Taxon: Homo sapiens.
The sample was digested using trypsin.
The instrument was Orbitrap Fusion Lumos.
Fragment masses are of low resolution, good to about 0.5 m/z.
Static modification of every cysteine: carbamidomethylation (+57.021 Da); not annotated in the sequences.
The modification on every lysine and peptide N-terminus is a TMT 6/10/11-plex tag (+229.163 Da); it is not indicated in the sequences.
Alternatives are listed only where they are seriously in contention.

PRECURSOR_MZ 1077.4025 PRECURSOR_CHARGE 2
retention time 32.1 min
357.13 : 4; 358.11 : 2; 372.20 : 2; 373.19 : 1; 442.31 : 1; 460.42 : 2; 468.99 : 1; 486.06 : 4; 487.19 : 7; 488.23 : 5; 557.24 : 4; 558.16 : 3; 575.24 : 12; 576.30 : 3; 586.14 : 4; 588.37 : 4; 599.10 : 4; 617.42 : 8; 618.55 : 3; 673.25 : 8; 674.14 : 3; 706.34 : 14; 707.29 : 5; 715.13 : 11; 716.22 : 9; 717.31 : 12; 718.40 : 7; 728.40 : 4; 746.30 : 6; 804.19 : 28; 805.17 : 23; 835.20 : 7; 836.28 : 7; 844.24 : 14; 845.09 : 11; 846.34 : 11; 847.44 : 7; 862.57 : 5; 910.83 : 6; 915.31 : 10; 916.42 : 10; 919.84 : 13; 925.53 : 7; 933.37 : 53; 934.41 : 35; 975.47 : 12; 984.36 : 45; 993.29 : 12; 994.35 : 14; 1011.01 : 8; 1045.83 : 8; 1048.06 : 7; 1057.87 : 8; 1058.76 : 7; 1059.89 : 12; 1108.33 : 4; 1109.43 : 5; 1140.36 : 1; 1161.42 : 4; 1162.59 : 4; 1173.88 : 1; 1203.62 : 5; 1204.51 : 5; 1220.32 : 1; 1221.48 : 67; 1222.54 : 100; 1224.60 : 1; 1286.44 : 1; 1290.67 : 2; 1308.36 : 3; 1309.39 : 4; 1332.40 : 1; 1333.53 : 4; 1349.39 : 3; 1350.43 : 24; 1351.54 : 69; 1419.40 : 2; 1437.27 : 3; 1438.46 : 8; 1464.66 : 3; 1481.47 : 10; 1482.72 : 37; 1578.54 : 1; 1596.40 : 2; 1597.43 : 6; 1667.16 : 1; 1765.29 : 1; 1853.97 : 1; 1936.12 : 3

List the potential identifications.
AADTEEM[+15.9949]DIEMDS[+79.9663]GDEA
How sure: 99%
Close rivals: -

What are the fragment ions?
y6 673.25
y7 804.19
y8 933.37
y10 1161.42
y11 1308.36
y12 1437.27
b2 372.20
b3 487.19
b4 588.37
b5 717.31
b6 846.34
b7 993.29
b8 1108.33
b9 1221.48
b10 1350.43
b11 1481.47
y6-H3PO4 575.24
y7-H3PO4 706.34
y8-H3PO4 835.20
y8-H2O 915.31
y12-H2O 1419.40
b7-H2O 975.47
b9-H2O 1203.62
b12-H2O 1578.54
y6-H3PO4+i 576.30
y6+i 674.14
y7-H3PO4+i 707.29
b5+i 718.40
b6+i 847.44
y8+i 934.41